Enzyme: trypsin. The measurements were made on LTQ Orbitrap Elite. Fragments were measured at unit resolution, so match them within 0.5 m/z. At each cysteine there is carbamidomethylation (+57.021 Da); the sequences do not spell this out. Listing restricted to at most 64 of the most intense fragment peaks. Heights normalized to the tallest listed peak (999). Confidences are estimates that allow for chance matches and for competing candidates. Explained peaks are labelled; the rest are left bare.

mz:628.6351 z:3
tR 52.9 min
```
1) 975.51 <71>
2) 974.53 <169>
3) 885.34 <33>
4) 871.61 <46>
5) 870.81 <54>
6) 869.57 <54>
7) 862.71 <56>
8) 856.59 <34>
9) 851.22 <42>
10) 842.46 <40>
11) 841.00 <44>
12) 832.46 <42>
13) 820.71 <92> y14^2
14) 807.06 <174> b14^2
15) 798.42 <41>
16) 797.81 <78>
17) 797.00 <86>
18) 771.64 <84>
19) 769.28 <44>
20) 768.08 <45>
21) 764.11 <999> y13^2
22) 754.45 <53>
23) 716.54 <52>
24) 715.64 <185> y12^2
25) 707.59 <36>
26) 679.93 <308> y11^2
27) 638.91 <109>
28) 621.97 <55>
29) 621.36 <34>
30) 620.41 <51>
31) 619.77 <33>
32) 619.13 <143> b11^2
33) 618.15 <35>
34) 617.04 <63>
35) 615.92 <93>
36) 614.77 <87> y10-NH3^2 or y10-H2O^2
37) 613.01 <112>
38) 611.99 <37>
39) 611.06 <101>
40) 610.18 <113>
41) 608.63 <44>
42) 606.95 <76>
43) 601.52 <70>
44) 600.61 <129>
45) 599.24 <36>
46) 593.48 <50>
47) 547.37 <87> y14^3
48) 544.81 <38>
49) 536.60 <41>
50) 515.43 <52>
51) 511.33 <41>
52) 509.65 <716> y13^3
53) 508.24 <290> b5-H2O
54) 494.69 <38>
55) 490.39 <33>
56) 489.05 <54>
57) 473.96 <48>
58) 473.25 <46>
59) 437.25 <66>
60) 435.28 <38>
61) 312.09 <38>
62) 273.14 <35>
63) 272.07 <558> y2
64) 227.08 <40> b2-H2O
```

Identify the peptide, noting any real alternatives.
EDLPALPHFTDFNDPR
Confidence: firm

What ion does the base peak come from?
At m/z 764.11 the ion is y13^2, which denotes the last 13 residues (PALPHFTDFNDPR), charge 2+.

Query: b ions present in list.
b11 and b14.